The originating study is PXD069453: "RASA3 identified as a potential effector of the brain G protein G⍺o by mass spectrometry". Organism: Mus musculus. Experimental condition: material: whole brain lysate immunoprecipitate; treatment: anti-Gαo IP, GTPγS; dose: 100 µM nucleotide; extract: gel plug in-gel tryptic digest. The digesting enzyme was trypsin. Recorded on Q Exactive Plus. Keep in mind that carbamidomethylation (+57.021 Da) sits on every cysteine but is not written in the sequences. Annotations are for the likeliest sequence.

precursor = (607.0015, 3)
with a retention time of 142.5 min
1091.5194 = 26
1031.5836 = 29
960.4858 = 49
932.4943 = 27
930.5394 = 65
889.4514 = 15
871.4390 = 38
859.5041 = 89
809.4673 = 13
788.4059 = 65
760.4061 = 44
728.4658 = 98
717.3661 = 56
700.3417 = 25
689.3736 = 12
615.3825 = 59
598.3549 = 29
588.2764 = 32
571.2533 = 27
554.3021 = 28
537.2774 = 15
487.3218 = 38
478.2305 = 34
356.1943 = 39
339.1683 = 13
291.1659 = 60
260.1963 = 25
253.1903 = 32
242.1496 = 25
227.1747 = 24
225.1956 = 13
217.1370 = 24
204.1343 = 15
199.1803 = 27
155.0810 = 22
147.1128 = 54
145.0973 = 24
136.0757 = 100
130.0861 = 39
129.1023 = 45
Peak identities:
136.0757 → imm. Y
728.4658 → y6
859.5041 → y7
788.4059 → b7
930.5394 → y8
615.3825 → y5
717.3661 → b6
147.1128 → y1
960.4858 → b9
129.1023 → y1-H2O
760.4061 → a7
130.0861 → y1-NH3
356.1943 → int LQN
871.4390 → b8-H2O
487.3218 → y4
598.3549 → y5-NH3
1031.5836 → y9
554.3021 → b5
199.1803 → int LL-CO
932.4943 → a9
1091.5194 → b10
260.1963 → y2
242.1496 → int LQ
700.3417 → b6-NH3
227.1747 → int LL
889.4514 → b8
537.2774 → b5-NH3
689.3736 → a6
First choice: QARPTYATAMLQNLLK 99%
Modified residues: none; Monoisotopic mass: 1817.9822 Da; Mass error: +0.3 ppm; Bond coverage: 10 of 15; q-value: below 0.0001; Neutral mass: 1817.983 Da